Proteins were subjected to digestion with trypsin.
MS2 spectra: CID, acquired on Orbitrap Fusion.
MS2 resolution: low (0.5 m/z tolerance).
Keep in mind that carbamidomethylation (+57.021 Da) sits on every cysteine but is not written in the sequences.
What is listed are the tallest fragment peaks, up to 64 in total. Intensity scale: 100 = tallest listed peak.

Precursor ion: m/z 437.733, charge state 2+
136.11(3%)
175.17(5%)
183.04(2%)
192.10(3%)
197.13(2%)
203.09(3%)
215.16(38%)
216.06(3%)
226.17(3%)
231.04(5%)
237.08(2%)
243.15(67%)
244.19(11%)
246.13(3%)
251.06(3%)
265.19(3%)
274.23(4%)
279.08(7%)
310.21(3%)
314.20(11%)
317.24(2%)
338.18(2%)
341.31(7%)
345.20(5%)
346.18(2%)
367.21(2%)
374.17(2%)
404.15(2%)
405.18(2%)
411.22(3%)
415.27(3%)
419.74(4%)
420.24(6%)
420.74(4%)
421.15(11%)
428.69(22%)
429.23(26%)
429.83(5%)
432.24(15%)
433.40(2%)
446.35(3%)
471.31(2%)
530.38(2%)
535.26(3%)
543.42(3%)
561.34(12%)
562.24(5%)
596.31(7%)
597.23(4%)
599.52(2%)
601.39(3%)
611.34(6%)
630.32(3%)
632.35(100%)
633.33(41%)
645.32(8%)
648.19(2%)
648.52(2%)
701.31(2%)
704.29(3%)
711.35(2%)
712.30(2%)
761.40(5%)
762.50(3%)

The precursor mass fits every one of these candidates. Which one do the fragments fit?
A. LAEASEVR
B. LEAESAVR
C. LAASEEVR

Candidate B: LEAESAVR.

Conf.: almost certain, 99%
Interpreted peaks: 175.17 y1+, 215.16 a2+, 243.15 b2+, 274.23 y2+, 314.20 b3+, 345.20 y3+, 428.69 prec-H2O++, 432.24 y4+, 433.40 y4+ isotope, 561.34 y5+, 562.24 y5+ isotope, 601.39 b6+, 632.35 y6+, 633.33 y6+ isotope, 761.40 y7+, 762.50 y7+ isotope